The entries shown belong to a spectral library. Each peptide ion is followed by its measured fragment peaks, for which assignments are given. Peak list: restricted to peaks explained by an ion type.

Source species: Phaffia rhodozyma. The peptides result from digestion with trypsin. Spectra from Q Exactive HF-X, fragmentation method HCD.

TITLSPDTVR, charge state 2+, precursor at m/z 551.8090
158.092; 0.102 = y1-17,
173.128; 0.033 = LS-28 internal,
175.119; 0.107 = y1,
187.144; 1.000 = a2,
201.123; 0.057 = LS internal,
215.139; 0.316 = b2,
298.176; 0.088 = b3-18,
316.186; 0.078 = b3,
337.677; 0.031 = y6(2+),
375.235; 0.080 = y3,
587.315; 0.216 = y5,
674.346; 0.357 = y6,
787.430; 0.141 = y7,
888.478; 0.563 = y8
Posterior probability: 99%